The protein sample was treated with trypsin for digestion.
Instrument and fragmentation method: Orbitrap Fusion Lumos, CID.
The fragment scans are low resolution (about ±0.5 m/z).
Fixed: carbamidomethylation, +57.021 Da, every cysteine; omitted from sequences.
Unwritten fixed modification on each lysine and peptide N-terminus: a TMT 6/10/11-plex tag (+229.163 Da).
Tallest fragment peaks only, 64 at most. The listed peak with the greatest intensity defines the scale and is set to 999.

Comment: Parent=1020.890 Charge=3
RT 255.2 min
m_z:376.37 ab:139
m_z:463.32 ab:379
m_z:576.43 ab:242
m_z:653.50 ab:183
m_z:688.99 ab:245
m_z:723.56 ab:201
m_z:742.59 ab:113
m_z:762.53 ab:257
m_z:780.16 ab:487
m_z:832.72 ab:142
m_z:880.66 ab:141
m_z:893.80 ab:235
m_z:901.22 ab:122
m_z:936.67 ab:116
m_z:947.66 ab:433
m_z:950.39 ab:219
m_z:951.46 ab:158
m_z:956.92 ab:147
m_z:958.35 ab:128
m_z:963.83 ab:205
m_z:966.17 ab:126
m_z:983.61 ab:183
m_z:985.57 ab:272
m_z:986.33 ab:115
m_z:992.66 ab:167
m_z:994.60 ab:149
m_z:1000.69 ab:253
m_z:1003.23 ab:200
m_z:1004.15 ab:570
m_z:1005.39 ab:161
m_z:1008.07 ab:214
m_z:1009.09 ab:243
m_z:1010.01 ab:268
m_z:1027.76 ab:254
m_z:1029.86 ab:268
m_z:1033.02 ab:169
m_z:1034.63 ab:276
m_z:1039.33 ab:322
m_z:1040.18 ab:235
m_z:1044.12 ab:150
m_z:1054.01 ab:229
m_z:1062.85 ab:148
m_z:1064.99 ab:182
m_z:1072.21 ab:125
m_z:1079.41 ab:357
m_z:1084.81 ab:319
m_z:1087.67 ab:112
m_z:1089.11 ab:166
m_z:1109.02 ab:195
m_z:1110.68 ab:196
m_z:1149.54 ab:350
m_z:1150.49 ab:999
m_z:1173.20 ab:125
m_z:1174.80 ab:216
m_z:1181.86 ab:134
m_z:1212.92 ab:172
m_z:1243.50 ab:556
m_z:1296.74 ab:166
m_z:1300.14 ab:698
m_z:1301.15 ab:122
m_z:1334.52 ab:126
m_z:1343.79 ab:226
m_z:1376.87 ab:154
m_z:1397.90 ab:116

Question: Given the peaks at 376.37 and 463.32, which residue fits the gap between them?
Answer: The spacing of 86.95 matches serine (S), whose residue mass is 87.03.

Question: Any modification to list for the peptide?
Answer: None to report.

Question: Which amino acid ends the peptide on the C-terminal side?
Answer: Residue: lysine (K).

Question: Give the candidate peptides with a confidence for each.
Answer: YSVWIGGSILASLSTFQQMWISK, probability 99%

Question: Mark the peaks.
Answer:
mz,ion
376.37,y1
463.32,y2
576.43,y3
762.53,y4
1149.54,y7
1296.74,y8
1397.90,y9
992.66,b7
1079.41,b8
1376.87,b11
688.99,b11^2
832.72,b14^2
956.92,b16^2
1084.81,b18^2
1150.49,b19^2
1243.50,b20^2
1300.14,b21^2
780.16,b13-H2O^2
947.66,b16-H2O^2

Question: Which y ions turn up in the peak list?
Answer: y1, y2, y3, y4, y7, y8 and y9.

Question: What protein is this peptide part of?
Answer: Actin, cytoplasmic 2 (Actg1, P63259), residues 337 to 359; the same sequence is also encoded elsewhere (other genes: 8).